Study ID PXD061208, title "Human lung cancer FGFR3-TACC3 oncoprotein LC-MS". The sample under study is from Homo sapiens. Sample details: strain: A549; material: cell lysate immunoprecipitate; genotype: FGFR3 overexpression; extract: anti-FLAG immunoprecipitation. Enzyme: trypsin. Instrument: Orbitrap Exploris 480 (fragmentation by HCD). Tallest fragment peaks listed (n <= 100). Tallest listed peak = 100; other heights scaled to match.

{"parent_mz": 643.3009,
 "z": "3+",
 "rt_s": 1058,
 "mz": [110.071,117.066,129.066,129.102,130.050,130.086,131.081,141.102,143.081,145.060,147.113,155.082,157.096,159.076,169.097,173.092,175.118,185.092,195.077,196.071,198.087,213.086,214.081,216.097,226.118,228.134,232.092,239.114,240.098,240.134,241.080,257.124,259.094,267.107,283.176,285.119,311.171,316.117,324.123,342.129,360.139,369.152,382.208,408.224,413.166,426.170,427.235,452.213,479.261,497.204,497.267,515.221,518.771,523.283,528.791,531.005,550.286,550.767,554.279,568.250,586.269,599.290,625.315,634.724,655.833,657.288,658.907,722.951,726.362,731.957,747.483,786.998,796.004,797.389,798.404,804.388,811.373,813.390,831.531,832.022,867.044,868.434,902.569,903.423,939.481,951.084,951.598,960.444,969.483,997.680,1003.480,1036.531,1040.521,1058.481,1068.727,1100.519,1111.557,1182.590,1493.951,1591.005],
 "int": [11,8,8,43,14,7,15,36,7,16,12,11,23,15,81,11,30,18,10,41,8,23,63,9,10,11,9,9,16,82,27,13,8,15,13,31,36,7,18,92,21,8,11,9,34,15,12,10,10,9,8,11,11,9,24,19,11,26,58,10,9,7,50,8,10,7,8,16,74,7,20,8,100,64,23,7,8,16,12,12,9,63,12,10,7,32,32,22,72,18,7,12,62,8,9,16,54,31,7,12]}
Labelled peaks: 175.118 (y1 +R), 554.279 (y5), 625.315 (y6 +A), 726.362 (y7 +T), 868.434 (y9 +AA), 969.483 (y10 +T), 1040.521 (y11 +A), 1111.557 (y12 +A), 1182.590 (y13 +A), 655.833 (y15 2+ +GA), 813.390 (y20 2+), 145.060 (b2 +GS), 232.092 (b3 +S), 804.388 (y20-H2O 2+), 214.081 (b3-H2O), 285.119 (b4-H2O), 117.066 (a2), 198.087 (internal-SAG-H2O), 216.097 (internal-SAG), 110.071 (H immonium)
Peptide candidates: {"GSSAGGGGSGAAAATAATAGGQHR": 0.99}
Modified residues: none
Chemical formula: C74H122N30O31
Theoretical neutral mass: 1926.8892 Da
Mass error: -4.3 ppm
Share of listed intensity explained: 31%
Bond coverage: 13 of 23
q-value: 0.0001
Protein: Interferon-related developmental regulator 1 (IFRD1, O00458)
Protein positions: 13-36
Organism: Homo sapiens
Measured neutral mass: 1926.881 Da